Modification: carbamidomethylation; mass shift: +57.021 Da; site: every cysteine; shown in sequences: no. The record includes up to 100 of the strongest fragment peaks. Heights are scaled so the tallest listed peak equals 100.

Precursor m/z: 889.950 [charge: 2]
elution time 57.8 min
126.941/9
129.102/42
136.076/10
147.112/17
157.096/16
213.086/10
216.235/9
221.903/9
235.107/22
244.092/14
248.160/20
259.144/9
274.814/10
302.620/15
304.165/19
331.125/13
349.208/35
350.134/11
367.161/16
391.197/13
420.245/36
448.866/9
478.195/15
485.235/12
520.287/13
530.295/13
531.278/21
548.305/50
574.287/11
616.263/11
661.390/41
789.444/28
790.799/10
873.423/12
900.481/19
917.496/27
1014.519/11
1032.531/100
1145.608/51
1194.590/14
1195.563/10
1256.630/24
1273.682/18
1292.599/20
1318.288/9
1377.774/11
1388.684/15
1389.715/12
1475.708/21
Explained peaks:
- 147.112: y1
- 248.160: y2
- 349.208: y3
- 420.245: y4
- 548.305: y5
- 661.390: y6
- 789.444: y7
- 917.496: y8
- 1032.531: y9
- 1145.608: y10
- 1273.682: y11
- 1388.684: y12
- 1475.708: y13
- 157.096: b2
- 304.165: b3
- 391.197: b4
- 530.295: y5-18
- 531.278: y5-17
- 900.481: y8-17
- 1014.519: y9-18
- 1256.630: y11-17
- 616.263: b6-18
- 129.102: a2
- 235.107: internal FS
- 244.092: internal DQ
- 331.125: internal SDQ
- 350.134: internal FSD
- 478.195: internal FSDQ
- 485.235: internal QIDQ
Proposed peptides:
1) GVFSDQIDQQIQATTK	99%
Modifications: none; Matched intensity: 76%; Cleavages seen: 14 of 15; Species: Aspergillus brasiliensis; Measured neutral mass: 1777.885 Da

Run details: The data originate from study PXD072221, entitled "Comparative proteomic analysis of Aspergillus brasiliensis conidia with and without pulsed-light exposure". Taxonomy: Aspergillus brasiliensis CBS 101740. The sample: strain: CBS 101740; material: conidia; treatment: untreated control; dose: 0 J/cm2. Proteins were subjected to digestion with trypsin. Tandem mass spectra were obtained on Q Exactive HF.